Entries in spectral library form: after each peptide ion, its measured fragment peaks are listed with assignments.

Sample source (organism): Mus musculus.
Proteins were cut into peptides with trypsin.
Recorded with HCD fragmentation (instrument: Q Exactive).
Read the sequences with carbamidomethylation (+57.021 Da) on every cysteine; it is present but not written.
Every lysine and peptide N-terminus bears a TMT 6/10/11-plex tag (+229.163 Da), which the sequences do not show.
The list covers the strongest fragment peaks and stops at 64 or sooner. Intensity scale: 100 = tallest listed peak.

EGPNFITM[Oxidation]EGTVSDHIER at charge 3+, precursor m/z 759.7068
103.055 5
110.072 19 "imm(H)"
120.081 81 "imm(F)"
150.055 5
151.063 6
158.093 4 "y1-NH3"
167.082 11
175.119 35 "y1"
185.092 9
188.160 4
214.053 8
215.139 5 "IT internal"
223.155 5 "HI-CO internal"
230.170 44 "tag ion"
231.080 4 "TM[Oxidation]-H2O internal"
249.090 14 "TM[Oxidation] internal"
251.150 5 "HI internal"
259.075 6 "M[Oxidation]E-H2O internal"
270.108 5
277.085 6 "M[Oxidation]E internal"
277.656 5 "y4(2+)"
304.162 9 "y2"
314.134 5
331.218 5 "a1"
340.126 5 "SDH internal"
344.197 4
345.197 11
356.185 15
359.213 18 "b1"
376.276 16
387.703 12
416.234 26 "b2"
417.245 10 "y3"
421.734 8
439.230 4
442.250 6
456.258 26
459.312 4
485.764 5
489.361 5
494.770 7
554.305 61 "y4"
574.305 9
599.335 7 "a4"
626.328 4
627.330 100 "b4"
667.835 13
711.361 5
746.404 41 "a5"
756.363 20 "y6"
774.398 67 "b5"
855.433 11 "y7"
859.489 9 "a6"
862.379 4
887.483 20 "b6"
944.484 5
956.479 7 "y8"
970.521 6 "b7-H2O"
988.533 5 "b7"
995.492 4 "y9-H2O"
1013.502 16 "y9"
1124.537 4 "y10-H2O"
1142.536 6 "y10"
1326.627 5 "y12-CH4SO"
Reliability: confident, 99%